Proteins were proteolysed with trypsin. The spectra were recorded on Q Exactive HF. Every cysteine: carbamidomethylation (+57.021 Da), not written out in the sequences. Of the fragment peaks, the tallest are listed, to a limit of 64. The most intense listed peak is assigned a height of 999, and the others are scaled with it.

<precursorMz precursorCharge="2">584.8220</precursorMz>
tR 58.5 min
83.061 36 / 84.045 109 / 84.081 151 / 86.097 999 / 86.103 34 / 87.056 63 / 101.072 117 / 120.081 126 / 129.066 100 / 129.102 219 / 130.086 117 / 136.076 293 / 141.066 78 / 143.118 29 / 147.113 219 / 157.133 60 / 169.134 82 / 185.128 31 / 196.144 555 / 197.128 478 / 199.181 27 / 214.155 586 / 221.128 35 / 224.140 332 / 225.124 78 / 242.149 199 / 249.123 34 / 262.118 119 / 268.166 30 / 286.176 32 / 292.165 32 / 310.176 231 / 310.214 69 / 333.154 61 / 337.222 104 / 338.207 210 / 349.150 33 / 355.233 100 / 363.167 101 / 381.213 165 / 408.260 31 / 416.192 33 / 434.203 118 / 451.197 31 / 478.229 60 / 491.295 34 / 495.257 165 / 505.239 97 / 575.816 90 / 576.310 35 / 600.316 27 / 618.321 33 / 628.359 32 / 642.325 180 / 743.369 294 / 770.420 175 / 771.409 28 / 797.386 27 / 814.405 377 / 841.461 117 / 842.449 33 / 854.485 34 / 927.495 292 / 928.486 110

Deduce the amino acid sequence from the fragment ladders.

The precursor at m/z 584.8220 with charge 2+ has a neutral mass of 1167.629 Da.

y series, read from the C-terminus, starting from water plus a proton (19.018):
y1 147.113: +128.095 = K
y2 310.176: +163.063 = Y
y3 381.213: +71.037 = A
y4 495.257: +114.044 = N
y5 642.325: +147.068 = F
y6 743.369: +101.044 = T
y7 814.405: +71.036 = A
y8 927.495: +113.090 = L/I
The whole peptide (MH+) lies 241.14 above the last y ion, matching a gap that fits L/I + Q (order open)

For the b series, read from the N-terminus and start from a proton (1.007):
b2 242.149: +241.142 = a gap that fits L/I + Q (order open)
b3 355.233: +113.084 = L/I

Result: (241.142 Da)LATFNAYK, incomplete where a mass is shown. Each L may be isoleucine.

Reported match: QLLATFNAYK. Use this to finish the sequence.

Gap 241.142 -> QL (241.143)
The peptide's calculated mass is 1167.629 Da.

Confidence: confident, 99%
Annotated peaks: immonium Q-NH3 84.045 | immonium K-NH3 84.081 | immonium L/I 86.097 | immonium N 87.056 | a1 101.072 | immonium F 120.081 | y1-H2O 129.102 | y1-NH3 130.086 | immonium Y 136.076 | y1 147.113 | int. LA-CO 157.133 | int. LA 185.128 | a2 214.155 | int. TF-CO 221.128 | b2-H2O 224.140 | b2-NH3 225.124 | b2 242.149 | int. TF 249.123 | int. FN 262.118 | int. LAT-H2O 268.166 | int. LAT 286.176 | y2-H2O 292.165 | y2 310.176 | int. FNA 333.154 | b3-H2O 337.222 | b3-NH3 338.207 | int. NAY 349.150 | b3 355.233 | int. TFN 363.167 | y3 381.213 | b4-H2O 408.260 | int. ATFN 434.203 | y4-NH3 478.229 | y4 495.257 | precursor-H2O^2 575.816 | precursor-NH3^2 576.310 | y5 642.325 | y6 743.369 | b7-H2O 770.420 | b7-NH3 771.409 | y7-NH3 797.386 | y7 814.405 | b8-H2O 841.461 | y8 927.495